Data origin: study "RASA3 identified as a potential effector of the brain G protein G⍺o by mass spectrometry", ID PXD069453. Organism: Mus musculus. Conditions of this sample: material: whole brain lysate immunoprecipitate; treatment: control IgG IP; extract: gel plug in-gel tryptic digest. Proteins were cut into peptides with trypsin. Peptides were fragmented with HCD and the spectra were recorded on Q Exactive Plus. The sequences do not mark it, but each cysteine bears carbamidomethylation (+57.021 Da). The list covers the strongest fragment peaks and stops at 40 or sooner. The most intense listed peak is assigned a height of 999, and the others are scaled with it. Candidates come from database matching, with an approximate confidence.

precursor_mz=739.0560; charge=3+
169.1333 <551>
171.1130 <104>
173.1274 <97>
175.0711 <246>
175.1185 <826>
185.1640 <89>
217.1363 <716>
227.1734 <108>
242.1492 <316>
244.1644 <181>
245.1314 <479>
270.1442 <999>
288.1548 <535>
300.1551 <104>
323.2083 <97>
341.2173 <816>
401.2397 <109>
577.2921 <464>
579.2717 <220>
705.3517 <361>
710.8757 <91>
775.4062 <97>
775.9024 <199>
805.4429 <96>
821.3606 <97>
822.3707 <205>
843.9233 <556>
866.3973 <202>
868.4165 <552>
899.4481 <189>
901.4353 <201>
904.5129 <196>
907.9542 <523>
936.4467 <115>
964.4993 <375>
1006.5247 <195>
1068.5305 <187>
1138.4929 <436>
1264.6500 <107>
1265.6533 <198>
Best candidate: SSILQHERPVSIYQSSIDR, confident
PTMs: none; Elemental formula: C95H155N29O32; Monoisotopic mass: 2214.1393 Da; Share of listed intensity explained: 54%; Bond coverage: 12 of 18; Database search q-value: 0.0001; Protein match: Sorbin and SH3 domain-containing protein 2 (Sorbs2, Q3UTJ2); Organism: Mus musculus
Peak assignments: y1 at 175.1185; y5 at 577.2921; y6 at 705.3517; y7 at 868.4165; y9 at 1068.5305; y11 at 1264.6500; y12 2+ at 710.8757; y13 2+ at 775.4062; y14 2+ at 843.9233; y15 2+ at 907.9542; y16 2+ at 964.4993; b2 at 175.0711; b3 at 288.1548; b4 at 401.2397; y15-NH3 2+ at 899.4481; b3-H2O at 270.1442; int. IL at 227.1734; int. LQ at 242.1492